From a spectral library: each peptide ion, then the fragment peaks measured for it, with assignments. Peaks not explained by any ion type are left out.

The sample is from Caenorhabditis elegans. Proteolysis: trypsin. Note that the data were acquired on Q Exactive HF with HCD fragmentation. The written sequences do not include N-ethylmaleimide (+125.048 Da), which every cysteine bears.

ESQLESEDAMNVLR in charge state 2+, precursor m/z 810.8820
1034.495 100 "y9"
189.087 100 "a2"
1163.538 81 "y10"
327.130 61 "b3-H2O"
1276.625 41 "y11"
947.462 31 "y8"
345.141 31 "b3"
818.418 30 "y7"
175.119 28 "y1"
703.391 21 "y6"
288.203 20 "y2"
440.214 19 "b4-H2O"
501.315 16 "y4"
1145.527 16 "y10-H2O"
632.357 14 "y5"
ID confidence: secure, 99%

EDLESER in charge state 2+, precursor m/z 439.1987
86.097 100 "immonium L/I"
391.193 56 "y3"
520.236 46 "y4"
102.055 28 "a1"
633.320 19 "y5"
502.226 19 "y4-H2O"
175.119 19 "y1"
84.045 15 "immonium E-H2O"
227.066 13 "b2-H2O"
245.077 12 "b2"
217.082 9 "a2"
243.134 7 "int. LE"
304.161 7 "y2"
748.348 6 "y6"
340.150 5 "b3-H2O"
88.040 4 "immonium D"
215.139 4 "int. LE-CO"
317.164 4 "y5++"
308.158 3 "y5-H2O++"
158.092 3 "y1-NH3"
373.183 2 "y3-H2O"
374.166 2 "y3-NH3"
ID confidence: secure, 99%

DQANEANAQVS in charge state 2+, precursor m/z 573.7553
244.093 100 "b2"
205.118 79 "y2"
101.071 74 "immonium Q"
315.130 57 "b3"
84.045 49 "immonium E-H2O"
200.103 43 "int. QA"
743.295 38 "b7"
558.216 37 "b5"
814.333 36 "b8"
629.252 27 "b6"
186.087 26 "int. AN"
106.050 26 "y1"
726.268 23 "b7-NH3"
297.119 21 "b3-H2O"
314.146 20 "int. QAN"
429.173 19 "b4"
797.306 19 "b8-NH3"
87.056 19 "immonium N"
925.365 18 "b9-NH3"
88.040 17 "a1"
227.066 17 "b2-NH3"
612.225 14 "b6-NH3"
386.166 13 "int. ANEA"
611.242 13 "b6-H2O"
226.082 12 "b2-H2O"
942.392 12 "b9"
102.055 12 "immonium E"
315.166 9 "y3-H2O"
257.124 9 "int. ANA"
ID confidence: secure, 99%

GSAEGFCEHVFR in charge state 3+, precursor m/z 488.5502
120.081 100 "immonium F"
560.257 41 "y8++"
915.416 38 "y6"
615.772 35 "y9-H2O++"
102.055 30 "immonium E"
110.072 26 "immonium H"
322.188 24 "y2"
687.356 23 "y5"
145.061 23 "b2"
421.256 22 "y3"
558.315 22 "y4"
175.119 22 "y1"
198.087 22 "b3-H2O"
458.211 21 "y6++"
531.746 20 "y7++"
117.066 18 "a2"
1119.504 13 "y8"
ID confidence: secure, 99%